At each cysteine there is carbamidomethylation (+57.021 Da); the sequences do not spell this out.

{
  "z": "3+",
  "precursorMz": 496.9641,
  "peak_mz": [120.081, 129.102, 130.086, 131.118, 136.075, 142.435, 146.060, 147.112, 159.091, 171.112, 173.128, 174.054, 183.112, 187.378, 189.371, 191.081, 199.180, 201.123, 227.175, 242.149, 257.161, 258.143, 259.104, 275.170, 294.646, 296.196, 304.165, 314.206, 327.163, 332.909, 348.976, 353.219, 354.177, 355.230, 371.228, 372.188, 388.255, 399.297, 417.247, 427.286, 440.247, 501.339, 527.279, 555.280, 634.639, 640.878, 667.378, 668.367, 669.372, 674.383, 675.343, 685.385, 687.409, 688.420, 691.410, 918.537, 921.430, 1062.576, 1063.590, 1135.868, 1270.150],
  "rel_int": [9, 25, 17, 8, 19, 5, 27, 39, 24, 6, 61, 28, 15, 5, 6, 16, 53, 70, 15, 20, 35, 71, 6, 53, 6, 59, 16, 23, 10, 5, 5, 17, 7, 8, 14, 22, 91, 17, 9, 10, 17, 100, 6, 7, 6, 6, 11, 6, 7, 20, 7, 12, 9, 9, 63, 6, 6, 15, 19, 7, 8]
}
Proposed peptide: ISLIGSNLW[Trp->Kynurenin]IIQK [0.90]
Modifications: oxidation to kynurenine on W9
Mass error: -0.5 ppm
Backbone bonds with an ion: 10 of 12
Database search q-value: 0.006
Source protein: SusC-like TonB-dependent receptor (Fjoh_0403, A5FMY7)
Location: 1032-1044
Fragment assignments: y1-H2O 129.102, y1-NH3 130.086, y1 147.112, imm. W 159.091, internal IG 171.112, a2 173.128, b2-H2O 183.112, internal LI-CO 199.180, b2 201.123, internal LI 227.175, internal IQ 242.149, y2-H2O 257.161, y2-NH3 258.143, internal GSN 259.104, y2 275.170, b3-H2O 296.196, internal LW[Trp->Kynurenin] 304.165, b3 314.206, internal IIQ 355.230, y3-NH3 371.228, internal IGSN 372.188, y3 388.255, a4 399.297, internal LW[Trp->Kynurenin]I 417.247, b4 427.286, y4 501.339, b7-H2O 667.378, y5-NH3 674.383, b7 685.385, y5 691.410, y7 918.537

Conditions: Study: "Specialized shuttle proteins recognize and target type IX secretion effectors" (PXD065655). Source species: Flavobacterium johnsoniae. Sample details: strain: CJ1827 (streptomycin-resistant derivative of ATCC 17061); material: cell lysate; medium: Casitone Yeast Extract (CYE); extract: anti-GFP co-immunoprecipitation after DSSO cross-linking. Proteolysis: trypsin. What were the spectra measured on? Q Exactive Plus. Charge deconvolution was applied to those fragments whose charge was readable.